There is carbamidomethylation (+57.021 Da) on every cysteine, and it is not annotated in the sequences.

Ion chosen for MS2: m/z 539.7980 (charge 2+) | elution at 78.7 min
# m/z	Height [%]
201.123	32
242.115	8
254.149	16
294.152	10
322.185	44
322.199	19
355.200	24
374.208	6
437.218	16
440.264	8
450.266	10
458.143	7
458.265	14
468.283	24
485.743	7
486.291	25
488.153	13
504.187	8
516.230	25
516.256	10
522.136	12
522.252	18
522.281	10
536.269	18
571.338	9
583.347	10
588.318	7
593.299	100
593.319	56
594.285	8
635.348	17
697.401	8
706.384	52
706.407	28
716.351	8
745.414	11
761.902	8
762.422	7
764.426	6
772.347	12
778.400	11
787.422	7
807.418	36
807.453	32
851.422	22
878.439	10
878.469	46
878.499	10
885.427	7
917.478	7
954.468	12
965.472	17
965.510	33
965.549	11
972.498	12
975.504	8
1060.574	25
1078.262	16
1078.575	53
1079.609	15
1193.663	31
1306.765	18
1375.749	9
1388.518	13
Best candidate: LSATIGVDFR
Estimated probability: 0.99
Formula: C48H79N13O15
Theoretical neutral mass: 1077.5819 Da
Precursor error: -0.4 ppm
Intensity explained: 34%
Cleavages seen: 6 of 9
From protein: Member Ras oncogene family RAB18A (D915_005091, A0A4E0RC78)
Residues: 39-48
Organism: Fasciola hepatica
Assigned peaks: 201.12 [b2]; 254.15 [b3-18]; 322.19 [y2]; 355.20 [b4-18]; 437.22 [y3]; 468.28 [b5-18]; 486.29 [b5]; 593.30 [y5]; 706.38 [y6]; 878.47 [y8]; 965.51 [y9]

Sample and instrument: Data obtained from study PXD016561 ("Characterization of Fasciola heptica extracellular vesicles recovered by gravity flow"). This sample is of Fasciola hepatica origin. Sample details: material: extracellular vesicles from excretory-secretory products; time: adult stage, 5 h culture; extract: gravity flow dialysis isolation. The peptides result from digestion with trypsin.